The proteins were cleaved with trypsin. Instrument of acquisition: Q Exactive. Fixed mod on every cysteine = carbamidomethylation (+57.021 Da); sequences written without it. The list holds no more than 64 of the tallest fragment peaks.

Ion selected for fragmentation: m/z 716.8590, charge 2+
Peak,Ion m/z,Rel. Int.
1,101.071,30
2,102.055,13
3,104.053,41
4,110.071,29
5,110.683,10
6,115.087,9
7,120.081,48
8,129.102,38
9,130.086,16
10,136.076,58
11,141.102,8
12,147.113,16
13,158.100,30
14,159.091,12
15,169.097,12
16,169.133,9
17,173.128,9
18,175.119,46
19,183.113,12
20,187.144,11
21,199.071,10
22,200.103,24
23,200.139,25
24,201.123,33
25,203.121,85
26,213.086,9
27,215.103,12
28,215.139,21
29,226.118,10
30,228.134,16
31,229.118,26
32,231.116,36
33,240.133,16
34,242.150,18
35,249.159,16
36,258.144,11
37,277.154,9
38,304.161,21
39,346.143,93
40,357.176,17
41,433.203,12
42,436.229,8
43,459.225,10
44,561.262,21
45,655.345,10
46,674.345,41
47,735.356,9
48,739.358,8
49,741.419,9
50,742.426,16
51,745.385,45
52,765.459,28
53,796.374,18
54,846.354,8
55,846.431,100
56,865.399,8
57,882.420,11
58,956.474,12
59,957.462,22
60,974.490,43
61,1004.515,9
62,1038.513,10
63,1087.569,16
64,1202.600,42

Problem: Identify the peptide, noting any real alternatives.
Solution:
* MVDLQTALQEER: 0.99

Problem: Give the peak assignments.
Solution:
175.119 y1
304.161 y2
433.203 y3
561.262 y4
674.345 y5
745.385 y6
846.431 y7
974.490 y8
1087.569 y9
1202.600 y10
231.116 b2
346.143 b3
459.225 b4
956.474 y8-H2O
957.462 y8-NH3
203.121 a2
201.123 int(DL-CO)
215.103 int(VD)
229.118 int(DL)
242.150 int(LQ)
357.176 int(DLQ)
101.071 Q immonium
102.055 E immonium
104.053 M immonium

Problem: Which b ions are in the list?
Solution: b2, b3 and b4.

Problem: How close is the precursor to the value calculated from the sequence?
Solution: Referenced to the computed m/z of 716.8587, the error is +0.5 ppm.

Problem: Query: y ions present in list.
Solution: y1, y2, y3, y4, y5, y6, y7, y8, y9 and y10.

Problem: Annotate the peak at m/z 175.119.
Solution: What appears at m/z 175.119 is y1, namely the last residue (R), charge 1+.